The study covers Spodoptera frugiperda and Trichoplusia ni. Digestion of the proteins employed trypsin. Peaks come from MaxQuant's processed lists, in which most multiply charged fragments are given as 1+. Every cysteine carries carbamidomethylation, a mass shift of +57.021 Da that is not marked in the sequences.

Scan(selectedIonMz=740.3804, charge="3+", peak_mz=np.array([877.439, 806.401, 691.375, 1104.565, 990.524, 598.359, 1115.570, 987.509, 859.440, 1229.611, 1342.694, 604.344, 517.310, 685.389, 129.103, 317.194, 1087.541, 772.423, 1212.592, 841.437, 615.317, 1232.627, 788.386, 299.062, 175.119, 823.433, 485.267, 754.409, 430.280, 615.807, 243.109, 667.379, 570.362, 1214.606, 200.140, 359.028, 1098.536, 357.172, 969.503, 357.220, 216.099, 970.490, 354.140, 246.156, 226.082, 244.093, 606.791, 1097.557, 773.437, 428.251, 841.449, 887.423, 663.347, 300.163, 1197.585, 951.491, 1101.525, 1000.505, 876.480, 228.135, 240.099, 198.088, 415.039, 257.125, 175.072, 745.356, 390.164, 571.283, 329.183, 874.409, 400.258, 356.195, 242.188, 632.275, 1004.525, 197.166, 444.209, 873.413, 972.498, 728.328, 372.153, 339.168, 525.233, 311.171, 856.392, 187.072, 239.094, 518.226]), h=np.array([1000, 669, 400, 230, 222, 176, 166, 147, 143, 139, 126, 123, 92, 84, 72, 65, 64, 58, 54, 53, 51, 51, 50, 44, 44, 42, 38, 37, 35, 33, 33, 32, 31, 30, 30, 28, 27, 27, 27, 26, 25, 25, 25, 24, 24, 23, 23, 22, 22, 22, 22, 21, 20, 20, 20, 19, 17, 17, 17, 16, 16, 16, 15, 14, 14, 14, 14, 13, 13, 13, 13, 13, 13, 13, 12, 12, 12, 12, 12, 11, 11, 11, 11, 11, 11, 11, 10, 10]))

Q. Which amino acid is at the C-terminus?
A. Arginine, i.e. R.

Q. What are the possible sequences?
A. KIDAGLSSSQQNLADSSSIAAR
Chance of being right: 99%

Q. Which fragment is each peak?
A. internal-SS at 175.072 | y1 at 175.119 | internal-DA at 187.072 | internal-SQ-H2O at 198.088 | internal-NL-CO at 200.140 | internal-SQ at 216.099 | internal-NL at 228.135 | b2 at 242.188 | internal-QN at 243.109 | internal-DAG at 244.093 | y2 at 246.156 | internal-QQ at 257.125 | y3-NH3 at 300.163 | y3 at 317.194 | internal-AGLS at 329.183 | internal-QNL at 356.195 | internal-SSSQ at 390.164 | a4 at 400.258 | b4 at 428.251 | y4 at 430.280 | b5 at 485.267 | y5 at 517.310 | a6 at 570.362 | b6 at 598.359 | y6 at 604.344 | b12-NH3^2 at 606.791 | b12^2 at 615.317 | b13-NH3^2 at 663.347 | b7-H2O at 667.379 | b7 at 685.389 | y7 at 691.375 | b8-H2O at 754.409 | b8 at 772.423 | y8-H2O at 788.386 | y8 at 806.401 | b9-H2O at 841.437 | y9 at 877.439 | b10-H2O at 969.503 | b10-NH3 at 970.490 | b10 at 987.509 | y10 at 990.524 | y11-NH3 at 1087.541 | b11-H2O at 1097.557 | b11-NH3 at 1098.536 | y11 at 1104.565 | b11 at 1115.570 | b12-NH3 at 1212.592 | y12-H2O at 1214.606 | b12 at 1229.611 | y12 at 1232.627 | b13 at 1342.694

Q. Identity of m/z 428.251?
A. The ion at m/z 428.251 is b4, corresponding to the first 4 residues (KIDA), charge 1+.

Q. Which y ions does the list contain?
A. y1, y2, y3, y4, y5, y6, y7, y8, y9, y10, y11 and y12.

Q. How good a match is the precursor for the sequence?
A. The calculated m/z comes out at 740.3803, for an error of +0.2 ppm.